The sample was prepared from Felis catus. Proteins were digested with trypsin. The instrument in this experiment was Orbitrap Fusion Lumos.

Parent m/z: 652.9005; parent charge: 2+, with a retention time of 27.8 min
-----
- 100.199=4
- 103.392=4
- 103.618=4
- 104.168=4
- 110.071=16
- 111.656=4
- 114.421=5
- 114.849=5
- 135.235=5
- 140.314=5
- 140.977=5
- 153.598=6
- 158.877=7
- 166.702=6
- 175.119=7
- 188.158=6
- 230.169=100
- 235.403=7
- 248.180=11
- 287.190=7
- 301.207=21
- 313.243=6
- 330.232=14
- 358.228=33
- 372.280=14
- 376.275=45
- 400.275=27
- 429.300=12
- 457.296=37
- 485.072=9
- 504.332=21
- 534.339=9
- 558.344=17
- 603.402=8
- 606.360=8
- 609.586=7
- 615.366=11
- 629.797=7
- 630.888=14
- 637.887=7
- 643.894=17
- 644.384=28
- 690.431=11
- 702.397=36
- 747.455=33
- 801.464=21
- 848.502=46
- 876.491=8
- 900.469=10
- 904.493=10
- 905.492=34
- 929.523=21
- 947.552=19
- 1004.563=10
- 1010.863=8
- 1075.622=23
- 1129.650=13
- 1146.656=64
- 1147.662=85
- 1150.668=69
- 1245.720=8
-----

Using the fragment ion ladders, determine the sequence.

The precursor m/z of 652.9005 at charge 2+ translates to a neutral mass of 1303.786 Da.

Stepping through the y ions from the C-terminus, beginning from water plus a proton (19.018):
y1 376.275: +357.257 = K(+229.16)
y2 504.332: +128.057 = Q
y3 603.402: +99.070 = V
y4 690.431: +87.029 = S
y5 747.455: +57.024 = G
y6 848.502: +101.047 = T
Beyond the last y ion, up to the whole peptide (MH+): 456.29 = a mass that would fit A + R, or L/I + N, or Q + V, after taking off the terminal +229.16

From a start of one proton (1.007), the b ions read from the N-terminal end:
b1 287.190: +286.183 = G with the terminal +229.16
b2 358.228: +71.038 = A
b3 457.296: +99.068 = V
b4 558.344: +101.048 = T
b5 615.366: +57.022 = G
b6 702.397: +87.031 = S
b7 801.464: +99.067 = V
b8 929.523: +128.059 = Q
End of the b ladder to MH+ - H2O: 357.26 = K(+229.16)

The matched peptide reads [+229.1629]-GAVTGSVQK[+229.1629] and has a calculated mass of 1303.787 Da.

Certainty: very high
Peak identities: whole tag = 230.17; y6 = 848.50; y1 = 376.28; b3 = 457.30; b6 = 702.40; y5 = 747.46; b2 = 358.23; precursor-NH3^2 = 644.38; b7 = 801.46; b8 = 929.52; y2 = 504.33; precursor-H2O^2 = 643.89; b4 = 558.34; a2 = 330.23; a3 = 429.30; y4 = 690.43; b5 = 615.37; y3 = 603.40; b1 = 287.19